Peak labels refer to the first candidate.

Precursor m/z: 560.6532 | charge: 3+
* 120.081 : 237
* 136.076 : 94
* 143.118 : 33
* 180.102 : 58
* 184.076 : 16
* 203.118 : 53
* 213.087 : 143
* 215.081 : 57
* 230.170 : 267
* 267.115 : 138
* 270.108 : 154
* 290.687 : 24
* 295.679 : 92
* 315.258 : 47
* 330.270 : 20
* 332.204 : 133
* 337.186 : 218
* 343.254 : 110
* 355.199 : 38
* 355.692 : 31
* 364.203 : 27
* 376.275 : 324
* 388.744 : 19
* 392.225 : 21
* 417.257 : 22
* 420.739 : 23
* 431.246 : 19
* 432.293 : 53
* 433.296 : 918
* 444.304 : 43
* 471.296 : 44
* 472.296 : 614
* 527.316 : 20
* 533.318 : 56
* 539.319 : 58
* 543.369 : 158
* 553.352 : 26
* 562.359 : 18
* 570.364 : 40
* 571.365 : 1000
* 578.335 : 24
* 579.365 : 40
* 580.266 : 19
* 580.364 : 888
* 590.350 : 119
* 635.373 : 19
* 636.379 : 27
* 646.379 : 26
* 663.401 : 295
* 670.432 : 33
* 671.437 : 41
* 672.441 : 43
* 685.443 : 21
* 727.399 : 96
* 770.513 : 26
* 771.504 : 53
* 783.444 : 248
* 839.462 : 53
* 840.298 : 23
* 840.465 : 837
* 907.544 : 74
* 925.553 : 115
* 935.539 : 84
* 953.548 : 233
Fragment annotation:
Imm-F 120.08
PD internal 213.09
intact tag 230.17
PDG internal 270.11
y3++ 290.69
a1 315.26
y4-CH4SO++ 332.20
b1 343.25
y4-NH3++ 355.69
y4++ 364.20
y1 376.28
y2 433.30
a2 444.30
b2 472.30
precursor-CH4SO+++ 539.32
a3 543.37
b3-H2O 553.35
b3 571.37
y3 580.36
y4-CH4SO 663.40
y4 727.40
b5 783.44
b6 840.47
a7 925.55
b7-H2O 935.54
b7 953.55
Putative peptide: (tmt)-LEVPDGLM(ox)FGK(tmt)
Certainty: almost certain
Elemental formula: C71[13C]8H128N14[15N]2O21S
Error: +0.5 ppm
Share of listed intensity explained: 80%
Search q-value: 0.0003
Source protein: CD166 antigen (ALCAM, P42292)
Residues: 51-61
Species: Gallus gallus
Residues whose order the peaks leave open: P4-D5

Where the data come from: The sample under study is from Gallus gallus. Bursa ground in liquid nitrogen, TCA/acetone precipitation, SDS lysis, trypsin digestion, TMT labelling and pooling, high-pH reversed-phase fractionation into 6 fractions; nanoLC (EASY-nLC 1000) Q Exactive Plus DDA. Experimental condition: strain: specific-pathogen-free chicken; material: bursa of Fabricius; fraction: 5. The digesting enzyme was trypsin. Fragmentation by HCD; spectra measured on Q Exactive Plus.